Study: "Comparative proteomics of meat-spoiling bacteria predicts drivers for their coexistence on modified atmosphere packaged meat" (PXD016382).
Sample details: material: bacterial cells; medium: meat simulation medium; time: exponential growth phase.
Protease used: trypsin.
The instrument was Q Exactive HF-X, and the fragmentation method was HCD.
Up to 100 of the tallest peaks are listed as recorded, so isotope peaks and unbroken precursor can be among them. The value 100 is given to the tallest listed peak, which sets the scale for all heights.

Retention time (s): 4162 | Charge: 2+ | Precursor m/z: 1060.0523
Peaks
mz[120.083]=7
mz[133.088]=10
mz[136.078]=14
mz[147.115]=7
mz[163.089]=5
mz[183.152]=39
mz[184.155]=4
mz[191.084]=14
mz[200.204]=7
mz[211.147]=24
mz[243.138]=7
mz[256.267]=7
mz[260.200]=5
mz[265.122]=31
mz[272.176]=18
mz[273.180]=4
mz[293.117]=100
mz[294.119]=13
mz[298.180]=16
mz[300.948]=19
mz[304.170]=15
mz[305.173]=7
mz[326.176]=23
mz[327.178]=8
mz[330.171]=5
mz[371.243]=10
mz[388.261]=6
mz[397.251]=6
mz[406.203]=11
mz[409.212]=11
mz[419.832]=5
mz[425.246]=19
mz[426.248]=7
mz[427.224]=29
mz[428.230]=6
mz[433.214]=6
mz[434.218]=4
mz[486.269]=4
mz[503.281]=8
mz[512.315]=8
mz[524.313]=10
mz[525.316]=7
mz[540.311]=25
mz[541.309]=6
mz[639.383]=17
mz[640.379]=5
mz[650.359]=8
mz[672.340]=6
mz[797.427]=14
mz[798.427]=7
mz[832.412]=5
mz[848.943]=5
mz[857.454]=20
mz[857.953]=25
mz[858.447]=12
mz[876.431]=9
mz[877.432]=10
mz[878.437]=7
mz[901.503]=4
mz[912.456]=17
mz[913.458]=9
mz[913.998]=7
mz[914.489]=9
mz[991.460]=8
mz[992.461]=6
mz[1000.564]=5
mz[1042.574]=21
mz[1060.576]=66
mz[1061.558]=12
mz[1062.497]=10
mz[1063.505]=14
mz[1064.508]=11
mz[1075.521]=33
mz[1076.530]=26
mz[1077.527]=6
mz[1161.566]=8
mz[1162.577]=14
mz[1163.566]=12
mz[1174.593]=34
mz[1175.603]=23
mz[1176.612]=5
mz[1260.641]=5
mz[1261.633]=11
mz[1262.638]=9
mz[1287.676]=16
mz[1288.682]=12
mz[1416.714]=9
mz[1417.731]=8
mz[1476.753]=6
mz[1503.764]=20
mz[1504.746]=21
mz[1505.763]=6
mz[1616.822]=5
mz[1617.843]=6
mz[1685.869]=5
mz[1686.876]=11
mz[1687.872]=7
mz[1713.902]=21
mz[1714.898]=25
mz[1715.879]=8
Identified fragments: 293.117 [b2] | 1174.593 [y9] | 1075.521 [y8] | 265.122 [a2] | 427.224 [int. PLSE] | 1076.530 [y8 isotope] | 857.953 [y14^2 isotope] | 1714.898 [y14 isotope] | 540.311 [int. PLSEI] | 1175.603 [y9 isotope] | 1713.902 [y14] | 857.454 [y14^2] | 1503.764 [y12] | 639.383 [int. PLSEIV] | 912.456 [y7] | 298.180 [int. PLS] | 1287.676 [y10] | 797.427 [y6] | 136.078 [immonium Y] | 294.119 [b2 isotope] | 1288.682 [y10 isotope] | 406.203 [b3] | 913.458 [y7 isotope] | 1416.714 [y11] | 650.359 [y5] | 503.281 [y4] | 798.427 [y6 isotope] | 120.083 [immonium F] | 147.115 [y1] | 913.998 [y15^2] | 428.230 [int. PLSE isotope] | 388.261 [y3] | 1077.527 [y8 2nd isotope] | 1616.822 [y13] | 832.412 [b7] | 1176.612 [y9 2nd isotope] | 260.200 [y2] | 848.943 [y14-NH3^2] | 330.171 [int. LSE] | 486.269 [y4-NH3]
Assignment: YEIPLSEIVYDFFDQLK (0.99)
PTMs: none | Formula: C102H147N19O30 | Monoisotopic mass: 2118.0561 Da | Share of listed intensity explained: 50% | Backbone bonds with an ion: 15 of 16 | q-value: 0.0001 | From protein: Elongation factor 4 (lepA, A0A1D2JX39) | Protein's organism: Brochothrix thermosphacta | Neutral mass: 2118.090 Da | Residues whose order the peaks leave open: Y1-E2